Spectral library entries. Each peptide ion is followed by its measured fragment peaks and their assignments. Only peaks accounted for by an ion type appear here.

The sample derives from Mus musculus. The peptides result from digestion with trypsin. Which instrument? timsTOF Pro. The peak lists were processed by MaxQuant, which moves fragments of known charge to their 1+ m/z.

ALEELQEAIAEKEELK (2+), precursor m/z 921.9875
260.1958 ... 1.3 <y2>
314.1689 ... 2.2 <b3>
389.2372 ... 1.6 <y3>
443.2123 ... 4.1 <b4>
500.2682 ... 1.6 <y4-H2O>
580.3063 ... 1.4 <y10++>
646.3773 ... 5.2 <y5>
684.3579 ... 3.4 <b6>
700.8865 ... 3.9 <y12++>
756.3929 ... 1.9 <y13-H2O++>
792.4081 ... 1.4 <b14++>
813.4025 ... 5.6 <b7>
846.4546 ... 6.1 <y7>
884.4413 ... 8.8 <b8>
912.9870 ... 1.9 <precursor-H2O++>
959.5450 ... 4.6 <y8>
1030.5787 ... 5.6 <y9>
1159.6166 ... 5.2 <y10>
1270.6450 ... 1.9 <y11-NH3>
1529.8038 ... 7.3 <y13>
1842.9712 ... 100.0 <precursor>
Estimated confidence: 0.99

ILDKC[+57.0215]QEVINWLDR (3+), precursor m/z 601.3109
403.2279 ... 32.9 <y3>
444.2173 ... 9.4 <b7++>
517.2398 ... 8.0 <LDKC[+57.0215] internal>
589.3100 ... 65.8 <y4>
685.3459 ... 6.6 <y5-H2O>
686.3224 ... 16.3 <y5-NH3>
703.3512 ... 47.3 <y5>
816.4357 ... 100.0 <y6>
887.4232 ... 50.4 <b7>
915.5079 ... 13.5 <y7>
986.4955 ... 6.6 <b8>
1044.5563 ... 8.7 <y8>
1172.6007 ... 14.3 <y9>
1557.7411 ... 17.2 <y12-H2O>
1688.8407 ... 19.4 <y13>
Estimated confidence: 0.99